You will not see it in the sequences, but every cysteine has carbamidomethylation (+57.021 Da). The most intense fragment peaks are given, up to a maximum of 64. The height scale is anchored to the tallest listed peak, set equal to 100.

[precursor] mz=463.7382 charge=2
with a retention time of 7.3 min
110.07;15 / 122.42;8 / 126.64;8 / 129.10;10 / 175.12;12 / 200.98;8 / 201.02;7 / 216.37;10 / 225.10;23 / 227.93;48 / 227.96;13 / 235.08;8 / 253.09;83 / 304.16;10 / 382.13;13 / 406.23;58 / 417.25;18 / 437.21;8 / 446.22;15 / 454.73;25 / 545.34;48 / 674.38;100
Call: DHQ(deam)KLER
Reliability: 99%
Other possibilities: none found
Modified residues: deamidation on Q3
Precursor mass error: +0.1 ppm
Share of listed intensity explained: 75%
Bonds covered: 6 of 6
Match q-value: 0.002
Order not shown by the fragments: none
Peak annotations: 110.07 is imm. H, 175.12 is y1, 225.10 is a2, 235.08 is b2-18, 253.09 is b2, 304.16 is y2, 382.13 is b3, 406.23 is y6^2, 417.25 is y3, 454.73 is precursor-18^2, 545.34 is y4, 674.38 is y5

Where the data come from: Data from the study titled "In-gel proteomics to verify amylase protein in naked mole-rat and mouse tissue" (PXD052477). Organisms in this study: Mus musculus and Heterocephalus glaber. Tissue homogenized in RIPA, SDS-PAGE, gel bands (22-65 kDa) excised, reduced, alkylated, trypsin digested, StageTip cleanup; nanoLC C18 on Orbitrap Exploris 480 with FAIMS (-40/-60 V), DDA top 12. Conditions of this sample: extract: in-gel tryptic digest. The proteins had been digested by trypsin. Instrument: Orbitrap Exploris 480; fragmentation: HCD.